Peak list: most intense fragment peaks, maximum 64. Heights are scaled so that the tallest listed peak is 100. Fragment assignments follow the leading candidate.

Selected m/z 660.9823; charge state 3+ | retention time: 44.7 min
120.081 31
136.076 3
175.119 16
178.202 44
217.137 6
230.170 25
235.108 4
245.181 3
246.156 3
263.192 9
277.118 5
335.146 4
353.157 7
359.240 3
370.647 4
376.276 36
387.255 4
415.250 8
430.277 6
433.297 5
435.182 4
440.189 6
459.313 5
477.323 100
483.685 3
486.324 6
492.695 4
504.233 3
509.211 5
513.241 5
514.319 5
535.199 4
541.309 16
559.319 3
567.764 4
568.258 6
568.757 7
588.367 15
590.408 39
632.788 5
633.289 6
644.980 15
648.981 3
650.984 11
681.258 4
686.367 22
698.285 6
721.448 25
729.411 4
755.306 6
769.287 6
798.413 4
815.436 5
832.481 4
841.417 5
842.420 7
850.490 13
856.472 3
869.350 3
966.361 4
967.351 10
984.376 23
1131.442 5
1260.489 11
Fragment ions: {"y1 +K(tmt)": 376.28, "y2 +T": 477.32, "y3 +I": 590.41, "y4 +M": 721.45, "y5 +E": 850.49, "b3 +SQH": 353.16, "b4 +S": 440.19, "b7 +SGN": 698.29, "b8 +G": 755.31, "b9 +N": 869.35, "b9++": 435.18, "b10 +D": 984.38, "b10++": 492.70, "b11 +F": 1131.44, "b12 +E": 1260.49, "y2-H2O": 459.31, "y5-H2O": 832.48, "b3-H2O": 335.15, "b5-H2O": 509.21, "b7-NH3": 681.26, "b10-H2O": 966.36, "b10-NH3": 967.35, "b10-H2O++": 483.69, "int. FE": 277.12, "imm F": 120.08, "intact tag": 230.17}
Top candidate: SQHSSGNGNDFEMITK(tmt), probability 0.99
Precursor error: +2.1 ppm; Share of listed intensity explained: 57%; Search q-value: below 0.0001; Source protein: Translocation protein SEC62 (Sec62, Q8BU14); Residues: 353-368; Protein's organism: Mus musculus; Observed mass: 1979.925 Da; Order not shown by the fragments: S1-H3, S5-N7

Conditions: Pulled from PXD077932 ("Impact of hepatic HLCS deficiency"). Origin (species): Mus musculus. Experimental condition: run type: fraction series; material: liver; genotype: Hlcs floxed; time: 24 h fasted; tmt mix: eGFP-injected control and iCre-injected Hlcs liver knockout; fraction: 23. Digest: trypsin. Measured on Orbitrap Fusion Lumos (HCD).